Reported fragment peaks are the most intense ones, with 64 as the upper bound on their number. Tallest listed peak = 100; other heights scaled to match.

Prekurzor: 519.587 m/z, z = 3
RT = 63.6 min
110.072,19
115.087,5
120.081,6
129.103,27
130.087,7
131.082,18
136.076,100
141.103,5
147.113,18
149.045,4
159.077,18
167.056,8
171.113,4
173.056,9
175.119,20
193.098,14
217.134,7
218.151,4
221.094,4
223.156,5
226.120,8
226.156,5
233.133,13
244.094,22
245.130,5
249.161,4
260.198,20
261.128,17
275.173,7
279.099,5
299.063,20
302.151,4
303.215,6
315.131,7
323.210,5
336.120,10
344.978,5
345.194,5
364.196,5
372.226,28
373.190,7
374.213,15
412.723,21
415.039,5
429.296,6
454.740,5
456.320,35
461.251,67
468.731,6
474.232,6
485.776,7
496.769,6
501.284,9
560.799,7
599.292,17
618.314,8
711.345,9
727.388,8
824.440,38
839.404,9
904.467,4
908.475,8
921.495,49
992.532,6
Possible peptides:
* TGYDGAAPPKGETHR 0.99
Modifications: none; Chemical formula: C66H101N21O23; Explained intensity: 57%; Bonds covered: 9 of 14
What each peak is: 110.072 imm. H, 131.082 a(2), 136.076 imm. Y, 159.077 b(2), 173.056 int. DG, 175.119 y(1), 193.098 int. GY-CO, 221.094 int. GY, 226.156 int. PK, 244.094 int. DGA, 279.099 int. YD, 315.131 int. DGAA, 323.210 int. PPK, 336.120 int. GYD, 364.196 y(6)(2+), 412.723 y(7)(2+), 461.251 y(8)(2+), 496.769 y(9)(2+), 560.799 y(11)(2+), 599.292 y(5), 618.314 y(12)(2+), 727.388 y(6), 824.440 y(7), 904.467 y(8)-NH3, 921.495 y(8), 992.532 y(9)

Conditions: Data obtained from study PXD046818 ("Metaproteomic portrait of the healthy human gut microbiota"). Protease: trypsin. These are HCD spectra acquired on orbitrap.